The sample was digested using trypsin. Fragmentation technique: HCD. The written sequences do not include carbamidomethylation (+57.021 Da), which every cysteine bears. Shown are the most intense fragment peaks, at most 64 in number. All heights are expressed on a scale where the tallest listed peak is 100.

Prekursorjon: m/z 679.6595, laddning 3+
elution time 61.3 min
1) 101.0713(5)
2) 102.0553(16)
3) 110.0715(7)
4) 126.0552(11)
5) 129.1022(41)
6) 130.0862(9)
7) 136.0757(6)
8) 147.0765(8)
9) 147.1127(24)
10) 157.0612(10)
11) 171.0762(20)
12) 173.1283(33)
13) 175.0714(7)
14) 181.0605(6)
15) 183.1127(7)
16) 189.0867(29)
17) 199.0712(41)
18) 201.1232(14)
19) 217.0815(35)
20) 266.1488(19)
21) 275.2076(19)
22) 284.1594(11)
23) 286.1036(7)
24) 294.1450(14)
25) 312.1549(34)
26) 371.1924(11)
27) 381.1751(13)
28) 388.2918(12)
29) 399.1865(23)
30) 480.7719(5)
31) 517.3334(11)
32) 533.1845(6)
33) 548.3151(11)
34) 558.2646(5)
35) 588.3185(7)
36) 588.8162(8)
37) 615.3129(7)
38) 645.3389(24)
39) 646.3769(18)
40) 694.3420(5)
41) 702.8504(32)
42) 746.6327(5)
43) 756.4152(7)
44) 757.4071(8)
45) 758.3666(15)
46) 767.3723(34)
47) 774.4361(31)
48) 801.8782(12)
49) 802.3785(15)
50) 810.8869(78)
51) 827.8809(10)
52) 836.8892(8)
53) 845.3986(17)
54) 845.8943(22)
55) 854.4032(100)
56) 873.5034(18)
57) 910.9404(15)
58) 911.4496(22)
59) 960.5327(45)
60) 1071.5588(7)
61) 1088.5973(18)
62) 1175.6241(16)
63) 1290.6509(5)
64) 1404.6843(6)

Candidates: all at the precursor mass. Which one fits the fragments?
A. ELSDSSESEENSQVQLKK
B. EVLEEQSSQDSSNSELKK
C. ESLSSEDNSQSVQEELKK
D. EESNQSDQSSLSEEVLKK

C
b and y ions that find a matching peak: 5 for A, 4 for B, 20 for C and 3 for D.

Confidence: 99%
Fragment assignments: 101.0713 is Q immonium; 102.0553 is a1; 129.1022 is y1-18; 130.0862 is y1-17; 147.0765 is SS-28 internal; 147.1127 is y1; 157.0612 is SS-18 internal; 173.1283 is SL-28 internal; 175.0714 is SS internal; 183.1127 is SL-18 internal; 189.0867 is a2; 199.0712 is b2-18; 201.1232 is SL internal; 217.0815 is b2; 275.2076 is y2; 312.1549 is b3-18; 388.2918 is y3; 399.1865 is b4-18; 480.7719 is y8^2; 517.3334 is y4; 588.3185 is y10^2; 588.8162 is y10^2 isotope; 645.3389 is y11^2; 646.3769 is y5; 694.3420 is y12-17^2; 702.8504 is y12^2; 757.4071 is y6-17; 758.3666 is y13-18^2; 767.3723 is y13^2; 774.4361 is y6; 801.8782 is y14-18^2; 802.3785 is y14-17^2; 810.8869 is y14^2; 845.3986 is y15-18^2; 845.8943 is y15-17^2; 854.4032 is y15^2; 873.5034 is y7; 910.9404 is y16^2; 911.4496 is y16^2 isotope; 960.5327 is y8; 1071.5588 is y9-17; 1088.5973 is y9; 1175.6241 is y10; 1404.6843 is y12